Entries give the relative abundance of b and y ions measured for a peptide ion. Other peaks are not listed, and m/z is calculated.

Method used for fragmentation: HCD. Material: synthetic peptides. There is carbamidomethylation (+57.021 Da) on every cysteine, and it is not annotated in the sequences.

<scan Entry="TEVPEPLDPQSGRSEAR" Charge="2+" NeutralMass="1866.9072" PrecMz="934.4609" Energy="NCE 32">
<mass_to_charge>175.12 231.10 246.16 330.17 375.20 427.22 462.23 494.25 551.77 556.26 656.83 766.40 769.88 819.42 881.43 987.50 1102.52 1312.66 1538.76 1622.77 1693.80</mass_to_charge>
<I>0.028 0.079 0.105 0.041 0.003 0.004 0.006 1.000 0.005 0.035 0.179 0.006 0.160 0.208 0.129 0.604 0.005 0.007 0.013 0.019 0.004</I>
<ann>"y1" "b2" "y2" "b3" "y3" "b4" "y4" "y9++" "y10++" "b5" "y12++" "b7" "y14++" "y15++" "b8" "y9" "y10" "y12" "y14" "b15" "b16"</ann>
</scan>

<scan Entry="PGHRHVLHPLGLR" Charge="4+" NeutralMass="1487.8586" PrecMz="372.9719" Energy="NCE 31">
<mass_to_charge>155.08 175.12 278.18 342.69 345.22 399.23 445.60 458.31 464.61 467.76 555.36 684.37 797.45</mass_to_charge>
<I>0.111 0.526 0.739 0.355 1.000 0.155 0.183 0.843 0.345 0.283 0.900 0.217 0.389</I>
<ann>"b2" "y1" "y5++" "b6++" "y3" "b7++" "y11+++" "y4" "y12+++" "b8++" "y5" "b6" "b7"</ann>
</scan>

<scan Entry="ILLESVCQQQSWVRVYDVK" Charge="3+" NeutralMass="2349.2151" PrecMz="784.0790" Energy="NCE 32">
<mass_to_charge>147.11 227.18 246.18 340.26 361.21 469.30 524.27 576.31 623.34 640.34 704.37 768.40 779.44 848.42 878.51 897.95 941.47 1005.99 1062.53 1064.59 1119.07 1151.62 1279.68 1407.74</mass_to_charge>
<I>0.250 1.000 0.815 0.121 0.113 0.043 0.108 0.017 0.047 0.026 0.024 0.069 0.171 0.360 0.064 0.138 0.466 0.281 0.437 0.063 0.073 0.130 0.074 0.059</I>
<ann>"y1" "b2" "y2" "b3" "y3" "b4" "y4" "y9++" "y5" "y10++" "y11++" "y12++" "y6" "y13++" "y7" "y14++" "y15++" "y16++" "y17++" "y8" "y18++" "y9" "y10" "y11"</ann>
</scan>

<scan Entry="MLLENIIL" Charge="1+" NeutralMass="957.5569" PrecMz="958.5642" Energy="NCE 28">
<mass_to_charge>245.13 245.19 358.22 358.27 487.26 601.30 714.39 827.47</mass_to_charge>
<I>0.353 0.114 0.333 0.013 0.294 0.735 1.000 0.194</I>
<ann>"b2" "y2" "b3" "y3" "b4" "b5" "b6" "b7"</ann>
</scan>

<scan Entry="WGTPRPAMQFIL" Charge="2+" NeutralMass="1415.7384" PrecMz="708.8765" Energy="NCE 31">
<mass_to_charge>132.10 244.11 245.19 345.16 392.25 442.21 449.22 513.25 586.79 598.31 643.33 766.40 897.44 975.54 1025.50 1072.60 1172.57 1230.67 1285.65</mass_to_charge>
<I>0.045 0.138 0.270 0.142 0.012 0.006 0.106 0.583 0.417 0.097 0.057 0.057 0.250 0.007 0.922 0.168 1.000 0.074 0.052</I>
<ann>"y1" "b2" "y2" "b3" "y3" "b4" "b8++" "b9++" "b10++" "b5" "b11++" "b7" "b8" "y8" "b9" "y9" "b10" "y11" "b11"</ann>
</scan>

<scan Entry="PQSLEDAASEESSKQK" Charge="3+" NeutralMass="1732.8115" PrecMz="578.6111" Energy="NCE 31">
<mass_to_charge>147.11 226.12 275.17 289.17 313.15 353.69 403.27 418.21 426.23 461.73 490.30 497.25 532.76 555.28 577.33 590.28 654.80 670.30 706.37 711.34 730.33 741.34 754.86 794.36 812.38 818.89 835.42 899.41 922.45 993.48 1028.45 1064.52 1179.55 1308.59</mass_to_charge>
<I>0.224 0.555 0.088 0.046 0.137 0.101 0.058 0.101 0.076 0.424 0.138 0.163 0.106 0.138 0.412 0.128 0.188 0.545 0.391 0.162 0.034 0.318 1.000 0.106 0.182 0.284 0.313 0.044 0.556 0.176 0.052 0.049 0.062 0.052</I>
<ann>"y1" "b2" "y2" "y5++" "b3" "y6++" "y3" "y7++" "b4" "y8++" "y4" "y9++" "y10++" "b5" "y5" "y11++" "y12++" "b6" "y6" "y13++" "b14++" "b7" "y14++" "b15++" "b8" "y15++" "y7" "b9" "y8" "y9" "b10" "y10" "y11" "y12"</ann>
</scan>